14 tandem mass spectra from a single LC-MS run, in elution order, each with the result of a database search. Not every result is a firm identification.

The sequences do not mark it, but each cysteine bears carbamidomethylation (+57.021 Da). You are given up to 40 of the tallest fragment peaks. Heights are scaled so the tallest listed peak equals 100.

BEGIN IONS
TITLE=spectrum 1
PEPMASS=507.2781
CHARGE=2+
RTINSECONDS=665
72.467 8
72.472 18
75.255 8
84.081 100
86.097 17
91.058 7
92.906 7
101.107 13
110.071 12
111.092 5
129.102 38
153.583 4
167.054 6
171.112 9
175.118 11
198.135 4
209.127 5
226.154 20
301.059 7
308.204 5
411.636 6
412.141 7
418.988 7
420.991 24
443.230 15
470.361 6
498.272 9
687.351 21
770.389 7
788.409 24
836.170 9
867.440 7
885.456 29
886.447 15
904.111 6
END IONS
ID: KPTGPMAGVR [fairly high]
Annotated peaks:
175.118	y(1)
687.351	y(7)
788.409	y(8)
885.456	y(9)
443.230	y(9)²⁺
226.154	b(2)
770.389	y(8)-H2O
867.440	y(9)-H2O
209.127	b(2)-NH3
101.107	a(1)
498.272	precursor-H2O²⁺
84.081	immonium K-NH3

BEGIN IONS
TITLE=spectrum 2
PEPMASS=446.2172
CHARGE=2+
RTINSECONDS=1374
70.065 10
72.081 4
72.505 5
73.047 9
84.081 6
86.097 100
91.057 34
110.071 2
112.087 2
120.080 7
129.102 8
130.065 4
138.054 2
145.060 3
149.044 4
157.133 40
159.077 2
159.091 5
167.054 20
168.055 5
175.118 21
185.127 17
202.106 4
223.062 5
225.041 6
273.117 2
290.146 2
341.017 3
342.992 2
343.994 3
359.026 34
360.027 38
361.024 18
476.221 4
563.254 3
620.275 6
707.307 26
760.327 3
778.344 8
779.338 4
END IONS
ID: LASGSWDR [high]
Annotated peaks:
175.118	y(1)
290.146	y(2)
476.221	y(3)
563.254	y(4)
620.275	y(5)
707.307	y(6)
778.344	y(7)
185.127	b(2)
273.117	y(2)-NH3
760.327	y(7)-H2O
157.133	a(2)
145.060	SG internal
159.077	AS internal
86.097	immonium L/I
112.087	immonium R-NH3
159.091	immonium W

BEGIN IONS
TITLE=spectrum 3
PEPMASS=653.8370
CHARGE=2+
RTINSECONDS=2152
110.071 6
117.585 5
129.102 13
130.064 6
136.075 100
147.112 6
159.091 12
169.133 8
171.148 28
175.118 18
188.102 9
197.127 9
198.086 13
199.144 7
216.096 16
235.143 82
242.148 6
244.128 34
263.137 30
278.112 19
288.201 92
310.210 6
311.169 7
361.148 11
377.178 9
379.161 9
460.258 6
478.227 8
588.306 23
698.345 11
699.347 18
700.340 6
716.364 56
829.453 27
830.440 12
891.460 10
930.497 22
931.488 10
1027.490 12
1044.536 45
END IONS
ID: VYNTIQQGDLR [high]
Annotated peaks:
175.118	y(1)
288.201	y(2)
588.306	y(5)
716.364	y(6)
829.453	y(7)
930.497	y(8)
1044.536	y(9)
263.137	b(2)
377.178	b(3)
478.227	b(4)
235.143	a(2)
188.102	NT-CO internal
198.086	NT-H2O internal
216.096	NT internal
242.148	IQ internal
278.112	YN internal
361.148	YNT-H2O internal
379.161	YNT internal
136.075	immonium Y

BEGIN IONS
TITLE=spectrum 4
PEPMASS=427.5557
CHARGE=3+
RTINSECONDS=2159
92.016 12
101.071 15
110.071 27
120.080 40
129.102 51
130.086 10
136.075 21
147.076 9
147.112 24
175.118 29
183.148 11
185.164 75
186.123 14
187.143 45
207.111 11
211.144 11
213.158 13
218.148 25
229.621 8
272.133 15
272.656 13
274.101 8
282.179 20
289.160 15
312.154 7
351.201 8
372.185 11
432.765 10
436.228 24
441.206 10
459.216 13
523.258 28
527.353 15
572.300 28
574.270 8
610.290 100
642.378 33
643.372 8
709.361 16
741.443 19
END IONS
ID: GKADSIVSSFNR [high]
Annotated peaks:
175.118	y(1)
289.160	y(2)
436.228	y(3)
523.258	y(4)
610.290	y(5)
709.361	y(6)
186.123	b(2)
372.185	b(4)
459.216	b(5)
572.300	b(6)
272.133	y(2)-NH3
120.080	b(3)-H2O²⁺
441.206	b(5)-H2O
274.101	ADS internal

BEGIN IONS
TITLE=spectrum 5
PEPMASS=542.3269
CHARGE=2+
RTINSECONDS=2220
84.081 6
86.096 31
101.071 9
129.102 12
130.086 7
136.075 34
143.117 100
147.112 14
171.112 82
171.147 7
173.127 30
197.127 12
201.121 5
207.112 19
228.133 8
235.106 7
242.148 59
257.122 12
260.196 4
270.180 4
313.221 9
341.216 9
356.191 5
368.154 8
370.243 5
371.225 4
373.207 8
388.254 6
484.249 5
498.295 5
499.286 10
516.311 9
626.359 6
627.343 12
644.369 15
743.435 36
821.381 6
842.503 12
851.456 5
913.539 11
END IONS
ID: GLAVVQQQLK [high]
Annotated peaks:
147.112	y(1)
260.196	y(2)
388.254	y(3)
516.311	y(4)
644.369	y(5)
743.435	y(6)
842.503	y(7)
913.539	y(8)
171.112	b(2)
242.148	b(3)
341.216	b(4)
129.102	y(1)-H2O
130.086	y(1)-NH3
370.243	y(3)-H2O
371.225	y(3)-NH3
499.286	y(4)-NH3
627.343	y(5)-NH3
143.117	a(2)
313.221	a(4)
228.133	VQ internal
257.122	QQ internal
270.180	AVV internal
356.191	VQQ internal
484.249	VQQQ internal
84.081	immonium K-NH3
86.096	immonium L/I
101.071	immonium Q

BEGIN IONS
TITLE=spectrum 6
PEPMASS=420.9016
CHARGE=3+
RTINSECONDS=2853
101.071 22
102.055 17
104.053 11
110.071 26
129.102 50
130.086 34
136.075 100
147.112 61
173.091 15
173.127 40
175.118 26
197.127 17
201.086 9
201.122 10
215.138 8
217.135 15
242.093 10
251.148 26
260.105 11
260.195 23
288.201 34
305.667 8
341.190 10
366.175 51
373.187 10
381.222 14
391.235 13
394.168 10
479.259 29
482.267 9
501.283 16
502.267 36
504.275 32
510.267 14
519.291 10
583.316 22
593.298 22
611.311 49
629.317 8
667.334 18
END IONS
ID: ELRETLQMLK [high]
Annotated peaks:
147.112	y(1)
260.195	y(2)
391.235	y(3)
519.291	y(4)
629.317	b(5)
129.102	y(1)-H2O
130.086	y(1)-NH3
501.283	y(4)-H2O
502.267	y(4)-NH3
381.222	b(3)-H2O
510.267	b(4)-H2O
611.311	b(5)-H2O
102.055	a(1)
215.138	a(2)
373.187	LQM internal
101.071	immonium Q
104.053	immonium M
Probably mixed in: LHDIIYSELR (3+), giving y(1) 175.118, b(2) 251.148, y(2) 288.201, b(3) 366.175, b(4) 479.259, y(4) 504.275, y(5) 667.334

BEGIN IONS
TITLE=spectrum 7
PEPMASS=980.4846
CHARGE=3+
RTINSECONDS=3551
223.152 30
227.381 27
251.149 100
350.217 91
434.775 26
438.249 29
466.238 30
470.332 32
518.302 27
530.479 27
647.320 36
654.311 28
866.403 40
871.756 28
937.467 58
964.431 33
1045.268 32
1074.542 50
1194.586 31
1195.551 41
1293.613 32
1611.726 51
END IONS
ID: TLNHGDDISLQVVEATTAHQQYGTGRK [fairly high]
Annotated peaks:
518.302	y(5)
937.467	y(8)
1074.542	y(9)
466.238	b(4)
866.403	b(8)
1194.586	b(11)
1293.613	b(12)
647.320	b(12)²⁺

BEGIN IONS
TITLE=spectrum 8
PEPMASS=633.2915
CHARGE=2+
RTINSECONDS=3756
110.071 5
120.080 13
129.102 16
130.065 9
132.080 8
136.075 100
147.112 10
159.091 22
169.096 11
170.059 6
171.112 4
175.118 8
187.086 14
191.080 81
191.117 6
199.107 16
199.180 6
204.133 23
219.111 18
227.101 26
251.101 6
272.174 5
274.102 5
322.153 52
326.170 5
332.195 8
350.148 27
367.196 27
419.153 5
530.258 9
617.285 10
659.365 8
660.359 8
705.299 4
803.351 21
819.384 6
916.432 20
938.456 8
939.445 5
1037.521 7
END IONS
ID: YWLGESYYGK [high]
Annotated peaks:
147.112	y(1)
204.133	y(2)
367.196	y(3)
530.258	y(4)
617.285	y(5)
803.351	y(7)
916.432	y(8)
350.148	b(2)
129.102	y(1)-H2O
322.153	a(2)
171.112	LG internal
251.101	SY internal
274.102	GES internal
136.075	immonium Y
159.091	immonium W

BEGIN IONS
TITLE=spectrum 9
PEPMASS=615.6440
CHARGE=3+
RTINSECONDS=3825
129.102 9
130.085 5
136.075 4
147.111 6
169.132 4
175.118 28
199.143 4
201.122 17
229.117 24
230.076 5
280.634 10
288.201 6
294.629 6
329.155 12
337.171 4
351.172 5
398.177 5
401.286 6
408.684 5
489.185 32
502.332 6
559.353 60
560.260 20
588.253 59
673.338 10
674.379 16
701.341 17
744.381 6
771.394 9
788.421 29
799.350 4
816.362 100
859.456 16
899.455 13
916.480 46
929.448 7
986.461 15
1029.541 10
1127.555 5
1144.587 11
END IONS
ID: RGDCVIDIGANDGTLLR [high]
Annotated peaks:
175.118	y(1)
288.201	y(2)
401.286	y(3)
502.332	y(4)
559.353	y(5)
674.379	y(6)
788.421	y(7)
859.456	y(8)
916.480	y(9)
1144.587	y(11)
329.155	b(3)
489.185	b(4)
588.253	b(5)
294.629	b(5)²⁺
701.341	b(6)
351.172	b(6)²⁺
816.362	b(7)
408.684	b(7)²⁺
929.448	b(8)
986.461	b(9)
771.394	y(7)-NH3
899.455	y(9)-NH3
1127.555	y(11)-NH3
560.260	a(5)
673.338	a(6)
201.122	ID-CO internal
229.117	ID internal
230.076	ND internal

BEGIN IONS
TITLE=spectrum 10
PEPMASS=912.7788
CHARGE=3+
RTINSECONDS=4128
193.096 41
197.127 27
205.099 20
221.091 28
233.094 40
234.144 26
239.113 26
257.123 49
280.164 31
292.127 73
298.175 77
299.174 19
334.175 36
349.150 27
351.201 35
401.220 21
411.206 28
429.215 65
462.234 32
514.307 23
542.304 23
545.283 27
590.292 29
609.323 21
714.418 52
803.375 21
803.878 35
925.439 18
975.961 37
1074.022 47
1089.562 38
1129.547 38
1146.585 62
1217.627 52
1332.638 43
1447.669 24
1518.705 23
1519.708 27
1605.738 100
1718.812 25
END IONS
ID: LGYQQPVTMISADDAGPYDRPNISK [high]
Annotated peaks:
234.144	y(2)
714.418	y(6)
1089.562	y(9)
545.283	y(9)²⁺
1146.585	y(10)
1217.627	y(11)
609.323	y(11)²⁺
1332.638	y(12)
1447.669	y(13)
1518.705	y(14)
1605.738	y(15)
803.375	y(15)²⁺
1718.812	y(16)
925.439	y(17)²⁺
975.961	y(18)²⁺
1074.022	y(20)²⁺
334.175	b(3)
462.234	b(4)
590.292	b(5)
1519.708	b(14)
1129.547	y(10)-NH3
193.096	GY-CO internal
197.127	PV internal
205.099	TM-CO internal
221.091	GY internal
233.094	TM internal
257.123	QQ internal
280.164	PVT-H2O internal
292.127	YQ internal
298.175	PVT internal
349.150	GYQ internal
429.215	PVTM internal
803.878	y(15)²⁺ iso1

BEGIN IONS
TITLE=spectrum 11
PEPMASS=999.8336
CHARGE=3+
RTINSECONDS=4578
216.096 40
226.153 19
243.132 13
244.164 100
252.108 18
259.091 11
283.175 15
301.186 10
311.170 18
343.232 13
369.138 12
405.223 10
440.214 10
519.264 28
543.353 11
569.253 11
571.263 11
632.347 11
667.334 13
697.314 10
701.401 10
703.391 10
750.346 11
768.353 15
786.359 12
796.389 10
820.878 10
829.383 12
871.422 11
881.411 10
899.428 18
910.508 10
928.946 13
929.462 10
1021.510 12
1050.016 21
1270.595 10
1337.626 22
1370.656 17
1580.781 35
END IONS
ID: AGSLEEQAIGPIHNPIEMAETHETVVPK [fairly high]
Annotated peaks:
244.164	y(2)
343.232	y(3)
543.353	y(5)
405.223	y(7)²⁺
910.508	y(8)
1370.656	y(12)
1580.781	y(14)
1021.510	y(18)²⁺
1050.016	y(19)²⁺
216.096	b(3)
786.359	b(8)
899.428	b(9)
226.153	y(2)-H2O
311.170	b(4)-H2O
440.214	b(5)-H2O
569.253	b(6)-H2O
697.314	b(7)-H2O
768.353	b(8)-H2O
243.132	LE internal
252.108	HN internal
259.091	EE internal

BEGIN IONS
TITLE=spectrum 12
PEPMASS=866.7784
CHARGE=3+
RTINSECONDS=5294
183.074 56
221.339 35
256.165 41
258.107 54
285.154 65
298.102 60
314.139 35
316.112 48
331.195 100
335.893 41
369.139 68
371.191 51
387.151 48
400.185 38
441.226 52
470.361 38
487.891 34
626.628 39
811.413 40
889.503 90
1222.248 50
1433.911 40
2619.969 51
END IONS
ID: EADALAAAADPLTEQLEPFSVKPSK [low]
Annotated peaks:
331.195	y(3)
889.503	y(8)
316.112	b(3)
387.151	b(4)
183.074	b(2)-H2O
298.102	b(3)-H2O
369.139	b(4)-H2O
256.165	ALA internal
258.107	EQ internal
285.154	AAAA internal
371.191	EQL internal

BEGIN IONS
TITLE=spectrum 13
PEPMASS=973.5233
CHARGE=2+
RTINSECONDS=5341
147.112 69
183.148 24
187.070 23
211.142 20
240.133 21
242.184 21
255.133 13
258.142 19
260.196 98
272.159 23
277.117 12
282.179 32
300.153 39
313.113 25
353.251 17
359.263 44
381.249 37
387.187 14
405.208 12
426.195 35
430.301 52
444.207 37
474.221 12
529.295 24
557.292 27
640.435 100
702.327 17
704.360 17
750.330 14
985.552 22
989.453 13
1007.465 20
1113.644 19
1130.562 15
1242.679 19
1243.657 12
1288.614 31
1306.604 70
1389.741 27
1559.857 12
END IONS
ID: DAISGLFEKETDPIAVIK [high]
Annotated peaks:
147.112	y(1)
260.196	y(2)
359.263	y(3)
430.301	y(4)
640.435	y(6)
985.552	y(9)
1113.644	y(10)
1242.679	y(11)
1389.741	y(12)
1559.857	y(14)
187.070	b(2)
300.153	b(3)
387.187	b(4)
444.207	b(5)
557.292	b(6)
704.360	b(7)
1306.604	b(12)
702.327	b(13)²⁺
242.184	y(2)-H2O
426.195	b(5)-H2O
272.159	a(3)
529.295	a(6)
183.148	PI-CO internal
211.142	PI internal
240.133	EK-H2O internal
258.142	EK internal
277.117	FE internal
282.179	PIA internal
381.249	PIAV internal
405.208	FEK internal

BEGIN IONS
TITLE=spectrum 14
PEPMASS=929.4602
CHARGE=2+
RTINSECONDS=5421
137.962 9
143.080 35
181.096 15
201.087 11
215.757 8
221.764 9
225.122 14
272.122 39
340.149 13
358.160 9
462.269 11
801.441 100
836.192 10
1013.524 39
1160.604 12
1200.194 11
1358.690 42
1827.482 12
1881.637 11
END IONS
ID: AAELDPTFPDPLESISR [fairly high]
Annotated peaks:
462.269	y(4)
801.441	y(7)
1013.524	y(9)
1160.604	y(10)
1358.690	y(12)
143.080	b(2)
272.122	b(3)
201.087	AE internal
340.149	ELD-H2O internal
358.160	ELD internal

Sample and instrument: The sample originates from Nitrospira moscoviensis. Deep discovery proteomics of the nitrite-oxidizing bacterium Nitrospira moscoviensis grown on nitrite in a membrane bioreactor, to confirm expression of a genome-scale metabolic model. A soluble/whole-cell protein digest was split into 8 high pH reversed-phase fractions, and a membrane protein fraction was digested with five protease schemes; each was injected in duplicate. Conditions of this sample: run type: fraction series; strain: M-1; genome: NZ_CP011801.1; material: cells; medium: NOB mineral salts medium with nitrite; setting: membrane bioreactor, steady state; extract: soluble protein fraction, high pH reversed-phase fractionated; fraction: high pH fraction 4. The protein sample was treated with trypsin for digestion. Note that the instrument was Q Exactive.